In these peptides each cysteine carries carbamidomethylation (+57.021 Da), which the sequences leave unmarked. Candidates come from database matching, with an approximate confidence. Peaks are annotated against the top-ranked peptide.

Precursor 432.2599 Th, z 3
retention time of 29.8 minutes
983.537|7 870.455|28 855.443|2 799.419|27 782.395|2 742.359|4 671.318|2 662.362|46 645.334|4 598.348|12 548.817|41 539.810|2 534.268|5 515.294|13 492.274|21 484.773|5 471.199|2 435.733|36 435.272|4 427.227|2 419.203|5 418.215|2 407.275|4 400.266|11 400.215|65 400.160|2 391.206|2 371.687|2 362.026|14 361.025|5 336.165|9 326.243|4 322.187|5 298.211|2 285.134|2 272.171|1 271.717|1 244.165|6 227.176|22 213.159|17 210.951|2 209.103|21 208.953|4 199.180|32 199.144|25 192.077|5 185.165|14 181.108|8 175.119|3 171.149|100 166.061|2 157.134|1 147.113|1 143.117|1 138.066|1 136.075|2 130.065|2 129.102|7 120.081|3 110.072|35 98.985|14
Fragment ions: [(147.113, "y1 +K"), (244.165, "y2 +P"), (400.266, "y3 +R"), (515.294, "y4 +D"), (662.362, "y5 +F"), (799.419, "y6 +H"), (400.215, "y6++"), (870.455, "y7 +A"), (435.733, "y7++"), (983.537, "y8 +L"), (492.274, "y8++"), (548.817, "y9++ +L"), (598.348, "y10++ +V"), (199.144, "b2 +VV"), (129.102, "y1-H2O"), (645.334, "y5-NH3"), (782.395, "y6-NH3"), (391.206, "y6-H2O++"), (539.810, "y9-H2O++"), (171.149, "a2"), (181.108, "AH-CO internal"), (185.165, "VL-CO internal"), (199.180, "LL-CO internal"), (209.103, "AH internal"), (213.159, "VL internal"), (227.176, "LL internal"), (285.134, "HF internal"), (298.211, "LLA internal"), (322.187, "LAH internal"), (326.243, "VLL internal"), (400.160, "HFD internal"), (419.203, "FDR internal"), (435.272, "LLAH internal"), (471.199, "AHFD internal"), (110.072, "immonium H"), (120.081, "immonium F")]
Peptide: VVLLAHFDRPK
Probability: 99%
Modified residues: none; Formula: C61H99N17O14; Precursor error: +1.6 ppm; Share of listed intensity explained: 87%; Bonds covered: 10 of 10; Protein match: Phosphoglycerate kinase (pgk, B8H4J9); Taxon: Caulobacter vibrioides; Observed mass: 1293.758 Da; Stretches of unproven order: none

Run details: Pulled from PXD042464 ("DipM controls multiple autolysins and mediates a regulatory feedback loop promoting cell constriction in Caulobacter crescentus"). Species sampled: Caulobacter vibrioides. Recorded for this sample: strain: NA1000 derivative; material: cells; extract: anti-FLAG co-immunoprecipitation after formaldehyde crosslinking. Digested with trypsin. Acquisition details: instrument Q Exactive Plus, fragmentation HCD.